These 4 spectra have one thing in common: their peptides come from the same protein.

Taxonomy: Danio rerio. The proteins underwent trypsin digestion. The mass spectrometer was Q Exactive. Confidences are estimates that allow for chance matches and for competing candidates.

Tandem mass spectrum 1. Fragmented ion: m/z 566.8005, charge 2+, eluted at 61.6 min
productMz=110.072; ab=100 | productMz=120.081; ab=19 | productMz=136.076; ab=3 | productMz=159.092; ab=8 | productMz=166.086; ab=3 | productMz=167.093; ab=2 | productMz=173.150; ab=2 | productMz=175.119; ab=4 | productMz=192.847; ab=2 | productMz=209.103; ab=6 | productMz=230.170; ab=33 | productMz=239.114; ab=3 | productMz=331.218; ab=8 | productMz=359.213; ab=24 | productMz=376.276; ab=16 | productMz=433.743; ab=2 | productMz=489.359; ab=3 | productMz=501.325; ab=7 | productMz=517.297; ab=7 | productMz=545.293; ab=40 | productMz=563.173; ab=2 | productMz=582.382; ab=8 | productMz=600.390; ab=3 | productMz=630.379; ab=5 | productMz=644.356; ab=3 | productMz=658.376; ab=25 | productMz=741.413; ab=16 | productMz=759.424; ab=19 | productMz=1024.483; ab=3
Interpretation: (tmt)-EWITHAF 95%
Identified fragments:
110.072 Imm-H
120.081 Imm-F
159.092 Imm-W
166.086 y(1)
209.103 internal HA
230.170 cleaved tag
239.114 internal TH
331.218 a(1)
359.213 b(1)
517.297 a(2)
545.293 b(2)
630.379 a(3)
658.376 b(3)
741.413 b(4)-H2O
759.424 b(4)

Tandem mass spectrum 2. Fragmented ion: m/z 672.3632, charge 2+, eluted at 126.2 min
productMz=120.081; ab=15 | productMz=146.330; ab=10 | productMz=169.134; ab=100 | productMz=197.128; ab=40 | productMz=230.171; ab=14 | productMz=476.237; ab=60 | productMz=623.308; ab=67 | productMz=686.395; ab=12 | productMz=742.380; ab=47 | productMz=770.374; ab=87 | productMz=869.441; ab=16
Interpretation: (tmt)-MDFFVLPVF 99%
Identified fragments:
120.081 Imm-F
169.134 internal PV-CO
197.128 internal PV
230.171 cleaved tag
476.237 b(2)
623.308 b(3)
742.380 a(4)
770.374 b(4)
869.441 b(5)

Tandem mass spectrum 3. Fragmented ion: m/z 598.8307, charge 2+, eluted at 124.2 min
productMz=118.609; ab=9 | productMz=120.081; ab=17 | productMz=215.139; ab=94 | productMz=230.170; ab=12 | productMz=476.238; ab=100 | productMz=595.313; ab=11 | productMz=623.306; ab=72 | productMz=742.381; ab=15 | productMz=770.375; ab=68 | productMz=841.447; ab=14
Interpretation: (tmt)-MDFFVLPV 98%
Identified fragments:
120.081 Imm-F
215.139 y(2)
230.170 cleaved tag
476.238 b(2)
595.313 a(3)
623.306 b(3)
742.381 a(4)
770.375 b(4)

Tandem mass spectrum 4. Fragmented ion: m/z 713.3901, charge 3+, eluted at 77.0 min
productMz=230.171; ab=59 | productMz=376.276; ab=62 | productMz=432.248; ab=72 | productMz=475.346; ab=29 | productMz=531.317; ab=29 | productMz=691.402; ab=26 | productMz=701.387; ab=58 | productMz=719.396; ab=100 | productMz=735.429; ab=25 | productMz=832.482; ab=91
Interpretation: (tmt)-AMVSTILQQSDMEVK(tmt) 99%
Identified fragments:
230.171 cleaved tag
376.276 y(1)
432.248 b(2)
475.346 y(2)
531.317 b(3)
691.402 a(5)
701.387 b(5)-H2O
719.396 b(5)
735.429 y(4)
832.482 b(6)

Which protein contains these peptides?
Carboxypeptidase B (cpb1, F1QJN9).

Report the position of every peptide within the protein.
AMVSTILQQSDMEVK (75-89), EWITHAF (178-184), MDFFVLPV (209-216), MDFFVLPVF (209-217).

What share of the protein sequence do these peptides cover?
31 out of 416 residues (7%).